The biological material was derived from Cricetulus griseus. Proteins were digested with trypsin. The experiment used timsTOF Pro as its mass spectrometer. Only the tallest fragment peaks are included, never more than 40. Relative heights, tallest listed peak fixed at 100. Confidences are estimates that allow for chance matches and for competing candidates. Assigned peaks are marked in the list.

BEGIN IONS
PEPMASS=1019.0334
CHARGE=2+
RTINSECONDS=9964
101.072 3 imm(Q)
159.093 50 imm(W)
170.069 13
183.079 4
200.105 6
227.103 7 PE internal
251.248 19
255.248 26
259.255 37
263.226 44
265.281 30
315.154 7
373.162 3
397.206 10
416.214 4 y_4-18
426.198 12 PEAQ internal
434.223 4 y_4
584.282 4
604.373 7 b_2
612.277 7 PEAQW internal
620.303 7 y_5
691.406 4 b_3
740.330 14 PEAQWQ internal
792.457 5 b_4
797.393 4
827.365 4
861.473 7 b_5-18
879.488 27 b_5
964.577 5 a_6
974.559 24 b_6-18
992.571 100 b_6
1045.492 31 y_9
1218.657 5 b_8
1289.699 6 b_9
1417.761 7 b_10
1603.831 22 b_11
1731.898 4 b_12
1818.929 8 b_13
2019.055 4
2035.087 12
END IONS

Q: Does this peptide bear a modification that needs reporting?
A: Yes, it is modified: a TMTpro tag on the N-terminus.

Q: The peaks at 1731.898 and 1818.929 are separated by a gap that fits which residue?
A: It works out to 87.031, which fits serine (S) (residue mass 87.032).

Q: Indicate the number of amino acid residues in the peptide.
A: Length: 15 residues.

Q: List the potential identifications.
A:
  [TMTpro]-WLSTSIPEAQWQSSL | confident

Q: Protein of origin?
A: Fatty acid synthase (Fasn, G3GXD7), residues 712 to 726.